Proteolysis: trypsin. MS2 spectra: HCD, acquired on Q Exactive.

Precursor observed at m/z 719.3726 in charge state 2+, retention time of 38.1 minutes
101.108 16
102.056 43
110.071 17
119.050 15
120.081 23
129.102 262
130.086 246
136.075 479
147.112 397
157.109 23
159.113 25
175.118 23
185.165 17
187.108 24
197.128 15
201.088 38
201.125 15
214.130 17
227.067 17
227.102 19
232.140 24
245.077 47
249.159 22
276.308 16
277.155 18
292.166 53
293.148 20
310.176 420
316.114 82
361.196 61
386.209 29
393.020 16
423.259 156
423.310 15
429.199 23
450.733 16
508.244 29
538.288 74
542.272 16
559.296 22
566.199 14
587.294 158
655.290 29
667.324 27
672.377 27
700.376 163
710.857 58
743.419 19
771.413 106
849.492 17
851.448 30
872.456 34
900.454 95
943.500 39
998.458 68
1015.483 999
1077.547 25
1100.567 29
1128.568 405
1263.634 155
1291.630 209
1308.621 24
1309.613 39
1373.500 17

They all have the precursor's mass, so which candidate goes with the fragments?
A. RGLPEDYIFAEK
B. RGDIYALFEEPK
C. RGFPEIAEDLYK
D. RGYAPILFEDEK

RGFPEIAEDLYK, choice C. b and y ions matched to peaks: 3 for A, 3 for B, 19 for C and 3 for D.

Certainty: 99%
Peak identities:
101.11 imm(K)
102.06 imm(E)
120.08 imm(F)
129.10 y1-H2O
130.09 y1-NH3
136.08 imm(Y)
147.11 y1
201.09 int(AE)
214.13 b2
227.07 int(ED-H2O)
227.10 int(PE)
245.08 int(ED)
249.16 int(LY-CO)
277.16 int(LY)
292.17 y2-H2O
293.15 y2-NH3
310.18 y2
316.11 int(AED)
361.20 b3
386.21 b7²⁺
423.26 y3
429.20 int(IAED)
450.73 b8²⁺
508.24 b9²⁺
538.29 y4
559.30 a5
587.29 b5
655.29 int(PEIAED)
667.32 y5
672.38 a6
700.38 b6
710.86 p-NH3²⁺
743.42 a7
771.41 b7
851.45 y7
872.46 a8
900.45 b8
998.46 b9-NH3
1015.48 b9
1077.55 y9
1100.57 a10
1128.57 b10
1263.63 y11-H2O
1291.63 b11